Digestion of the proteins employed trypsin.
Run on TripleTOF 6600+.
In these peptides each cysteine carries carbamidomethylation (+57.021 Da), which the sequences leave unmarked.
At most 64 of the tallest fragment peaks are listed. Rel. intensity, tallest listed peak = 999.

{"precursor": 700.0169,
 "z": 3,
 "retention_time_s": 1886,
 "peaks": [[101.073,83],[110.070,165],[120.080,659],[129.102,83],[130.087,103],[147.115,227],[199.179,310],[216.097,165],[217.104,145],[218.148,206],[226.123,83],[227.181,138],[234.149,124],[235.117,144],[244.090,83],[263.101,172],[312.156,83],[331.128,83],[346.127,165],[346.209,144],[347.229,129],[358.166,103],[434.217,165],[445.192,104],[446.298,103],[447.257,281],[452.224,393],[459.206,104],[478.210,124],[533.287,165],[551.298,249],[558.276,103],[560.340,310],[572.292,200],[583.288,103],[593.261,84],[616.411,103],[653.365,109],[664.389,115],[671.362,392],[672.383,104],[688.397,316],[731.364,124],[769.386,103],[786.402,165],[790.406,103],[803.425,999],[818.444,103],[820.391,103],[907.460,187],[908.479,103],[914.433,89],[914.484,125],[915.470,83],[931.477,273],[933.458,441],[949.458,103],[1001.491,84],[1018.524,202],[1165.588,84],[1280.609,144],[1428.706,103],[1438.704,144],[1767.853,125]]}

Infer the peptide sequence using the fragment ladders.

Converting the precursor at m/z 700.0169 (3+) to neutral mass gives 2097.029 Da.

The y series is read from the C-terminus and starts from water plus a proton (19.018):
y1 147.115: +128.097 = K
y2 218.148: +71.033 = A
y3 346.209: +128.061 = Q
y4 447.257: +101.048 = T
y5 560.340: +113.083 = L/I
y6 688.397: +128.057 = Q
y7 803.425: +115.028 = D
y8 931.477: +128.052 = Q
y9 1018.524: +87.047 = S
y10 1165.588: +147.064 = F
y11 1280.609: +115.021 = D
Last y ion to MH+: 817.43 = an unassigned stretch

b series | from N-terminus | start H+ (1.007):
b(n) 572.292: +571.285 = an unassigned stretch
b(n) 671.362: +99.070 = V
b(n) 933.458: +262.096 = a gap that may be D + F, or M + M (this step gives no order)

Between the cleavages of b 671.362 and y 1280.609, by the precursor mass: 147.07 = F

Combined: {571.285}VFDFSQDQLTQAK. These steps give only the mass of each gap. Mass does not tell L from I, so L stands for either.

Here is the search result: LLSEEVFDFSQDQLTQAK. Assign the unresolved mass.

571.285: LLSEE, 571.285 by calculation
Whole peptide: calculated 2097.027 Da, measured 2097.029.

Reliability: confident
Fragment ions: 147.115 = y1 +K | 218.148 = y2 +A | 346.209 = y3 +Q | 447.257 = y4 +T | 560.340 = y5 +L | 688.397 = y6 +Q | 803.425 = y7 +D | 931.477 = y8 +Q | 1018.524 = y9 +S | 1165.588 = y10 +F | 583.288 = y10++ | 1280.609 = y11 +D | 572.292 = b5 | 671.362 = b6 +V | 933.458 = b8 +FD | 129.102 = y1-H2O | 130.087 = y1-NH3 | 786.402 = y7-NH3 | 1001.491 = y9-NH3 | 199.179 = a2 | 216.097 = int SQ | 263.101 = int FD | 346.127 = int SEE | 445.192 = int SEEV | 459.206 = int LSEE | 120.080 = imm. F